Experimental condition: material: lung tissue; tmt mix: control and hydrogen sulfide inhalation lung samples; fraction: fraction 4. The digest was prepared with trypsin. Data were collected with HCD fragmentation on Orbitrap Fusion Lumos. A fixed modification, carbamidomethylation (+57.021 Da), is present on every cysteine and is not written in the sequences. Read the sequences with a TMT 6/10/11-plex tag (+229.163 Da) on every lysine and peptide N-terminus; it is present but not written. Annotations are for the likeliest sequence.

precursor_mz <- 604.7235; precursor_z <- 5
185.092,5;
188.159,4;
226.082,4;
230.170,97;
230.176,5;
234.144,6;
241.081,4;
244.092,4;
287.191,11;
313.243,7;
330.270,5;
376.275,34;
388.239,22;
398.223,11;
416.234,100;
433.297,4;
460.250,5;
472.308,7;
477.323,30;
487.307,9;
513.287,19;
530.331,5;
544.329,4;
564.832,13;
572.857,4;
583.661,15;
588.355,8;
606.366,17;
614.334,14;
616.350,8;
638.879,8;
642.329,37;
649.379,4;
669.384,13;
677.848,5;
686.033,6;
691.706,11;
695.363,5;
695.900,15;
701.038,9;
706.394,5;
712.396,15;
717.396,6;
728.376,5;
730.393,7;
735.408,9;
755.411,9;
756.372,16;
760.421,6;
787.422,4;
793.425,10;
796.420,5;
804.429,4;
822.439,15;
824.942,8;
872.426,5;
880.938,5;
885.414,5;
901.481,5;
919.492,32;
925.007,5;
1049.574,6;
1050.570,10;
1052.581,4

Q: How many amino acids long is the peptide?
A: Its length is 18 residues.

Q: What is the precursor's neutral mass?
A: 3018.581 Da, the result of (m/z minus 1.00728) times 5.

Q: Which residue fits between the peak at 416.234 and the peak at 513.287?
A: The interval measures 97.053 and matches proline (P), residue mass 97.053.

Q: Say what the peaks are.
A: 376.275 (y1) | 477.323 (y2) | 606.366 (y3) | 735.408 (y4) | 822.439 (y5) | 919.492 (y6) | 460.250 (y6 2+) | 638.879 (y7 2+) | 695.900 (y8 2+) | 760.421 (y9 2+) | 824.942 (y10 2+) | 669.384 (y11 3+) | 712.396 (y12 3+) | 755.411 (y13 3+) | 793.425 (y14 3+) | 287.191 (b1) | 416.234 (b2) | 513.287 (b3) | 642.329 (b4) | 756.372 (b5) | 885.414 (b6) | 872.426 (b11 2+) | 701.038 (b12 3+) | 588.355 (y3-H2O) | 717.396 (y4-H2O) | 804.429 (y5-H2O) | 901.481 (y6-H2O) | 398.223 (b2-H2O) | 677.848 (b8-NH3 2+) | 388.239 (a2) | 614.334 (a4) | 728.376 (a5) | 185.092 (internal PS) | 226.082 (internal EN-H2O) | 244.092 (internal EN) | 472.308 (internal NK) | 487.307 (internal EK) | 616.350 (internal EEK) | 730.393 (internal NEEK) | 230.170 (cleaved tag)

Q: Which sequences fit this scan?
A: GEPENEEKEENKPSEETK, almost certain, 99%

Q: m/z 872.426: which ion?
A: Assignment for m/z 872.426: b11 2+, i.e. the first 11 residues (GEPENEEKEEN), charge 2+.